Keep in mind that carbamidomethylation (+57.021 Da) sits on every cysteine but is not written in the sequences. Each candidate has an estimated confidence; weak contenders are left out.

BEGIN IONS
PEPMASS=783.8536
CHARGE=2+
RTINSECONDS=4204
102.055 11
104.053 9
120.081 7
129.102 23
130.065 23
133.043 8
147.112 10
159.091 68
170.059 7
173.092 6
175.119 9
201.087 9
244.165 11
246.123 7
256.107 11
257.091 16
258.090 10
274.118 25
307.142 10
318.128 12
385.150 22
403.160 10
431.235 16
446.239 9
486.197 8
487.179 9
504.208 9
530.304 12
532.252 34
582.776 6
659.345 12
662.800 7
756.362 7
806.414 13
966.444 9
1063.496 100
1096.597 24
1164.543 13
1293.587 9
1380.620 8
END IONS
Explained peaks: 1063.496 [y9], 159.091 [W immonium], 532.252 [y9 2+], 274.118 [b2], 385.150 [b3-H2O], 431.235 [y4], 806.414 [y7], 1164.543 [y10], 530.304 [y5], 659.345 [y6], 318.128 [int. SET], 256.107 [b2-H2O], 102.055 [E immonium], 403.160 [b3], 258.090 [int. PC], 504.208 [b4], 966.444 [y8], 1293.587 [y11], 175.119 [y1], 1380.620 [y12], 486.197 [b4-H2O], 133.043 [C(cam) immonium], 246.123 [a2], 120.081 [F immonium], 582.776 [y10 2+]
Suggested sequence: WSETPCFEVANAR (secure, 99%)
PTMs: only the fixed ones; Theoretical neutral mass: 1565.6933 Da; Share of listed intensity explained: 72%; Cleavages seen: 10 of 12; Protein: Nebulin (NEB, P20929); Protein positions: 289-301; Organism: Homo sapiens; Measured neutral mass: 1565.693 Da

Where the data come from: Species sampled: Homo sapiens. Recorded for this sample: method: strong cation exchange fractionation; extract: strong cation exchange peptide fraction; fraction: SCX fraction 4. The protein sample was treated with trypsin for digestion. Precursor fragmentation: HCD.